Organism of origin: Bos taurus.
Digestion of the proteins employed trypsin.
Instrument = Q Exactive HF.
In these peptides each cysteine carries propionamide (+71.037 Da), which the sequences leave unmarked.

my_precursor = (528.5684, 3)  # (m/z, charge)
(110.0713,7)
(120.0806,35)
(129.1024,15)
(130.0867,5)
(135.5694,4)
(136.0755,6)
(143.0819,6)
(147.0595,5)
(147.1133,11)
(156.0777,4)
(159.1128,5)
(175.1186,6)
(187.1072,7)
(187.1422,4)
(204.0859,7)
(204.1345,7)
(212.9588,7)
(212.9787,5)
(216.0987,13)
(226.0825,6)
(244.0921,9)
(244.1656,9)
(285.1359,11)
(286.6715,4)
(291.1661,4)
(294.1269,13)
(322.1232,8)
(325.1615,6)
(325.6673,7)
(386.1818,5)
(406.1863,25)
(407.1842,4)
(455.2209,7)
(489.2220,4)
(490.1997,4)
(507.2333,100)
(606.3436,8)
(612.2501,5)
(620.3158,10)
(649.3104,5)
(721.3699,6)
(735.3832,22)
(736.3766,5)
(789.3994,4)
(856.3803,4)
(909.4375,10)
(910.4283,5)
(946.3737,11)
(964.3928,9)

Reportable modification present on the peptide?
Yes, record oxidation on M7.

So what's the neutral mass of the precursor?
From (m/z − 1.00728) × 3 we get 1582.683 Da.

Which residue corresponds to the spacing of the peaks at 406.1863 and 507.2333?
The separation is 101.0470, consistent with threonine (T) at residue mass 101.0477.

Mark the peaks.
m/z 110.0713: H immonium
m/z 120.0806: F immonium
m/z 175.1186: y1
m/z 216.0987: a2
m/z 226.0825: b2-H2O
m/z 244.0921: b2
m/z 285.1359: int. FH
m/z 386.1818: int. FHT
m/z 406.1863: y3
m/z 489.2220: y4-H2O
m/z 507.2333: y4
m/z 620.3158: y5
m/z 721.3699: y6
m/z 946.3737: b8-H2O

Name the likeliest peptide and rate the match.
1. NEFHTSM[Oxidation]TLTGCR - 99%
Probable second peptide in the scan: FCETTIGSK, 2+, precursor 528.75. Ions: y1 147.1133, y3 291.1661, b2 322.1232, y6 606.3436, y7 735.3832, y8 909.4375